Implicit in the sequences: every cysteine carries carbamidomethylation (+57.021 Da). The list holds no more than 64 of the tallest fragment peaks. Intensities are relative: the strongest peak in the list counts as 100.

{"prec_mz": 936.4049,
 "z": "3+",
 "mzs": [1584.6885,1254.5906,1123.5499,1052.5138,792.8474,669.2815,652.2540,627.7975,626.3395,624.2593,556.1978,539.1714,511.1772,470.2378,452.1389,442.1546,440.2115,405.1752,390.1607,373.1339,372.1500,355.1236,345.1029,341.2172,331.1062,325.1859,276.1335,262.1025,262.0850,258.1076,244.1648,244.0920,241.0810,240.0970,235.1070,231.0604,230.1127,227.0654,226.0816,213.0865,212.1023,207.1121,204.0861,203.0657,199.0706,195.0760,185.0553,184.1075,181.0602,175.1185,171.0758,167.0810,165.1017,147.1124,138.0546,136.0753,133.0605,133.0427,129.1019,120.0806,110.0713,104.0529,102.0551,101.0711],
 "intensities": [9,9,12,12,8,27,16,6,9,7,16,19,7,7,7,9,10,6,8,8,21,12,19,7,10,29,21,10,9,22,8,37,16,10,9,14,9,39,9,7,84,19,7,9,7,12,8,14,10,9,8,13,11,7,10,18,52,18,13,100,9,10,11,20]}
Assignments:
  101.0711 imm(Q)
  102.0551 imm(E)
  104.0529 imm(M)
  120.0806 imm(F)
  133.0427 imm(C(cam))
  133.0605 y1
  203.0657 a2
  231.0604 b2
  244.0920 y2-H2O
  262.1025 y2
  325.1859 int. PNL
  345.1029 b3
  372.1500 y3-H2O
  373.1339 y3-NH3
  390.1607 y3
  405.1752 int. FQE
  442.1546 b4
  470.2378 int. PPFQ
  539.1714 b5-NH3
  556.1978 b5
  624.2593 y5
  626.3395 int. PPFQR
  652.2540 b6-NH3
  669.2815 b6
First choice: DDNPNLPPFQRPEAEAMCTSFQEN
Confidence: 90%
Mods: only the fixed ones | Elemental formula: C118H175N33O43S2 | Explained intensity: 48% | Bonds covered: 9 of 23 | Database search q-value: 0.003 | Protein: Albumin (Alb, P02770) | Residues: 131-154 | Taxon: Rattus norvegicus | Measured neutral mass: 2806.193 Da | Specificity: one end was not made by the enzyme | Residues whose order the peaks leave open: P7-T19, S20-F21

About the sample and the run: The sample was obtained from Rattus norvegicus. The sample: method: nanoLC-MS/MS, data-dependent acquisition, label-free. Digestion enzyme: trypsin.